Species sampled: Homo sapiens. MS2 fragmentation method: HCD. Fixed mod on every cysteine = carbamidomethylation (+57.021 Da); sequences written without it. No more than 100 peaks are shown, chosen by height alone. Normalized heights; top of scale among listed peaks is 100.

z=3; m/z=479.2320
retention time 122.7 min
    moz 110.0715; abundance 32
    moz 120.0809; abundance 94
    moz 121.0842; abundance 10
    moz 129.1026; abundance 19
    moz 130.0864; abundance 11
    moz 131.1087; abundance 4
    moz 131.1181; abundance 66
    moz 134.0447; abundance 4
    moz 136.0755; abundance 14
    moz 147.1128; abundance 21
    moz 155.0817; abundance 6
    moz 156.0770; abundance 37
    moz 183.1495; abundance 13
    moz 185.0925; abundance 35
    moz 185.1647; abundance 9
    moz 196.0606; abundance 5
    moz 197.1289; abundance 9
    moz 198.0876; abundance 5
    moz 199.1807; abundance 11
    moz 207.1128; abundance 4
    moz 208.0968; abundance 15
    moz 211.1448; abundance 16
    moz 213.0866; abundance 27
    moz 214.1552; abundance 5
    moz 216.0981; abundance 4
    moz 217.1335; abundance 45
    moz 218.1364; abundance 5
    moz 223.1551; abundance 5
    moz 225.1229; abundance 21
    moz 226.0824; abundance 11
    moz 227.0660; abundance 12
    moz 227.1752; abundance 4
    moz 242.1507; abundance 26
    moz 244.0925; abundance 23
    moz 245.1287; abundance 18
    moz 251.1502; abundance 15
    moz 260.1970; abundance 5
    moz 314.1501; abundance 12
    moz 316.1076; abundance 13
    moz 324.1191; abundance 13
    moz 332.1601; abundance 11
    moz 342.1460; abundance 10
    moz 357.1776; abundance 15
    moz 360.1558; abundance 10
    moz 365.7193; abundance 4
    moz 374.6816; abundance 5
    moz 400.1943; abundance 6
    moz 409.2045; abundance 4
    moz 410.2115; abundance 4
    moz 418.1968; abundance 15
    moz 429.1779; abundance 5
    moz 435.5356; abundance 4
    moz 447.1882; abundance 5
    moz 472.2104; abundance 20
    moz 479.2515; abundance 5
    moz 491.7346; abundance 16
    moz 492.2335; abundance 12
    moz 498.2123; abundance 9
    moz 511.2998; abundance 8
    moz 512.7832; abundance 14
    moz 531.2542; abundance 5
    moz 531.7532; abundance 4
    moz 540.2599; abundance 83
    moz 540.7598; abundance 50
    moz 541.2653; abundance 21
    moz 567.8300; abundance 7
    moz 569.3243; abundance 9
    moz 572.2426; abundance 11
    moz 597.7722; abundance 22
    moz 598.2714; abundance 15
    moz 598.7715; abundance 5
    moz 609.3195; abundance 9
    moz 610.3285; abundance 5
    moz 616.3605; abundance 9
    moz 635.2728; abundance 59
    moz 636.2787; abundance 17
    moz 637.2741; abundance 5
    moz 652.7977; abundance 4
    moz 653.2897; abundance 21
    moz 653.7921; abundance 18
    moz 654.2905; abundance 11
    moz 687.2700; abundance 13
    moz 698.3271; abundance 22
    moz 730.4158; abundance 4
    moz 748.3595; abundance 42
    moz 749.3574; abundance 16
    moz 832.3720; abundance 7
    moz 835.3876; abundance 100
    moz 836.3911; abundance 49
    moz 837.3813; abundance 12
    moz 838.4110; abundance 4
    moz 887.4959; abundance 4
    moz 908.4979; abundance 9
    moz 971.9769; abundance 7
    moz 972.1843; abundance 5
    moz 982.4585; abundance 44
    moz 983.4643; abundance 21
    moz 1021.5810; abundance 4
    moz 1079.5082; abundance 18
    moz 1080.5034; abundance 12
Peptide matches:
1. LQDPFSLYRCH [confident]
Chemical formula: C64H94N18O18S
Calculated monoisotopic mass: 1434.6714 Da
Share of listed intensity explained: 70%
Cleavages seen: 9 of 10
Source protein: Succinate dehydrogenase [ubiquinone] iron-sulfur subunit, mitochondrial (SDHB, P21912)
Residues: 234-244
Organism: Homo sapiens
Measured neutral mass: 1434.674 Da
Peaks accounted for: y1 at 156.0770, y2 at 316.1076, y3 at 472.2104, y4 at 635.2728, y5 at 748.3595, y5(2+) at 374.6816, y6 at 835.3876, y6(2+) at 418.1968, y7 at 982.4585, y7(2+) at 491.7346, y8 at 1079.5082, y8(2+) at 540.2599, y9(2+) at 597.7722, b2 at 242.1507, b3 at 357.1776, y8-H2O(2+) at 531.2542, y10-H2O(2+) at 652.7977, y10-NH3(2+) at 653.2897, b2-NH3 at 225.1229, a2 at 214.1552, internal DP-CO at 185.0925, internal DP at 213.0866, internal QD-CO at 216.0981, internal PF-CO at 217.1335, internal QD at 244.0925, internal PF at 245.1287, internal PFS-H2O at 314.1501, internal PFS at 332.1601, internal DPF at 360.1558, internal DPFS at 447.1882, immonium H at 110.0715, immonium F at 120.0809, immonium Y at 136.0755, immonium F iso1 at 121.0842, internal PF-CO iso1 at 218.1364, y7(2+) iso1 at 492.2335, y8-H2O(2+) iso1 at 531.7532, y8(2+) iso1 at 540.7598, y8(2+) iso2 at 541.2653, y9(2+) iso1 at 598.2714, y9(2+) iso2 at 598.7715, y4 iso1 at 636.2787, y10-NH3(2+) iso1 at 653.7921, y10-NH3(2+) iso2 at 654.2905, y5 iso1 at 749.3574, y6 iso1 at 836.3911, y7 iso1 at 983.4643, y8 iso1 at 1080.5034